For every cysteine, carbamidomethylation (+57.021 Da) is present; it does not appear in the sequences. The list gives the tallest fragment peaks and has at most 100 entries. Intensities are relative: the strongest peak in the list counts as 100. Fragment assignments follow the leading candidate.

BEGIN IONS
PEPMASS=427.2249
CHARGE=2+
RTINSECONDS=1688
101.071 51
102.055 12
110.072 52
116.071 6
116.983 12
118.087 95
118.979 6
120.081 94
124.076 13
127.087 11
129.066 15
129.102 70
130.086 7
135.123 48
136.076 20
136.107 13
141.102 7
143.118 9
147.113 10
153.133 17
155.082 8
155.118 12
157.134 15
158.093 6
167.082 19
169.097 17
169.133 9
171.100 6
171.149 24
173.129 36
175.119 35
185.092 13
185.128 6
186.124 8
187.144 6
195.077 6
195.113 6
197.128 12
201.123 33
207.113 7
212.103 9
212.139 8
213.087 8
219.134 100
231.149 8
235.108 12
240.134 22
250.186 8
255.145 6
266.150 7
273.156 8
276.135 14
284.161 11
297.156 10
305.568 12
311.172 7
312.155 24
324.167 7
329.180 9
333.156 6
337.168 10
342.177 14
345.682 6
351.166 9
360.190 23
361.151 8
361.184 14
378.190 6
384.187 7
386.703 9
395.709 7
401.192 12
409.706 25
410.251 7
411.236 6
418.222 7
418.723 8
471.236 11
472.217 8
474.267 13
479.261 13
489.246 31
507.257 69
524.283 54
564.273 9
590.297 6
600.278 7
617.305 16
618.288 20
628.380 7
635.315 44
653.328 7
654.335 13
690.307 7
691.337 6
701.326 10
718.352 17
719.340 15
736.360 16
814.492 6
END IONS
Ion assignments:
118.09,y1 +V
219.13,y2 +T
186.12,b2 +KG
273.16,b3 +S
360.19,b4 +S
507.26,b5 +F
635.32,b6 +Q
736.36,b7 +T
201.12,y2-H2O
329.18,y3-H2O
169.10,b2-NH3
255.15,b3-H2O
342.18,b4-H2O
489.25,b5-H2O
617.31,b6-H2O
618.29,b6-NH3
718.35,b7-H2O
719.34,b7-NH3
479.26,a5
418.22,prec-H2O++
101.07,Q immonium
120.08,F immonium
ID: KGSSFQTV
Confidence: very strong
Runners-up: n/a
Mods: none | Formula: C37H60N10O13 | Error: +1.3 ppm | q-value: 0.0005 | Precursor neutral mass: 852.435 Da

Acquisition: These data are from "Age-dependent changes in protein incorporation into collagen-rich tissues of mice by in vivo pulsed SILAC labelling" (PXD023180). The sample is from Mus musculus. Sample details: treatment: pulsed SILAC heavy lysine diet. For digestion, trypsin was used. The data were collected using HCD fragmentation.